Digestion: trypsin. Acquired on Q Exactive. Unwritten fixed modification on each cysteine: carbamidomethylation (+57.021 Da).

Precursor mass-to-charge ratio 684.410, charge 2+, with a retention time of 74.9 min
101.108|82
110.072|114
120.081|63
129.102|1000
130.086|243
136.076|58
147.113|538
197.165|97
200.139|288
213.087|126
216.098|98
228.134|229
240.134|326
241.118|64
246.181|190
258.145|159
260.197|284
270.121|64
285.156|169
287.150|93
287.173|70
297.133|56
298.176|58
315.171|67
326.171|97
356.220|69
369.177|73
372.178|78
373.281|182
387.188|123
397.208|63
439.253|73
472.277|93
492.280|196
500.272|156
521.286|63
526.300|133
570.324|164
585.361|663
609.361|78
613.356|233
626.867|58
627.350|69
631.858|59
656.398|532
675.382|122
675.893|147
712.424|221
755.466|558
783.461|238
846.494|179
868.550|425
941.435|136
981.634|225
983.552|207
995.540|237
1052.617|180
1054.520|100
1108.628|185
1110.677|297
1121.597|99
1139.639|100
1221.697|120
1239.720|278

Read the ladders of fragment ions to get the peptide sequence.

A neutral mass of 1366.805 Da follows from the precursor at m/z 684.410 with charge 2+.

The y ions, taken from the C-terminus, build up from water plus a proton (19.018):
y1 147.113: +128.095 = K
y2 260.197: +113.084 = L/I
y3 373.281: +113.084 = L/I
y5 585.361: +212.080 = a gap that could be D + P
y6 656.398: +71.037 = A
y7 755.466: +99.068 = V
y8 868.550: +113.084 = L/I
y9 981.634: +113.084 = L/I
y10 1110.677: +129.043 = E
y11 1239.720: +129.043 = E
From the final y ion to the whole peptide (MH+): 128.09 = K

b-ion ladder, read starting at the N-terminus, from a single proton (1.007):
b2 258.145: +257.138 = a gap that could be E + K, or R + T
b3 387.188: +129.043 = E
b4 500.272: +113.084 = L/I
b5 613.356: +113.084 = L/I
b6 712.424: +99.068 = V
b7 783.461: +71.037 = A
b9 995.540: +212.079 = a gap that could be D + P
b10 1108.628: +113.088 = L/I
Interval from the last b ion to the full peptide (MH+ less H2O): 241.17 = a gap that could be K + L/I

So far the sequence reads KEELLVA(212.079 Da)LLK, with masses in place of the unread parts. L stands for leucine or isoleucine, which have the same mass.

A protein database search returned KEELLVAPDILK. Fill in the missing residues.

PD accounts for the 212.079 gap (calc. 212.080).
Whole peptide: calculated 1366.807 Da, measured 1366.805.

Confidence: 0.99
Fragment matches:
101.108: a1
129.102: y1-H2O
130.086: y1-NH3
147.113: y1
213.087: internal PD
240.134: b2-H2O
241.118: b2-NH3
258.145: b2
260.197: y2
326.171: internal PDI
356.220: internal ELL
369.177: b3-H2O
372.178: internal EEL
373.281: y3
387.188: b3
397.208: internal APDI
439.253: internal PDIL
472.277: a4
500.272: b4
585.361: y5
613.356: b5
656.398: y6
675.893: precursor-NH3^2
712.424: b6
755.466: y7
783.461: b7
868.550: y8
981.634: y9
995.540: b9
1108.628: b10
1110.677: y10
1239.720: y11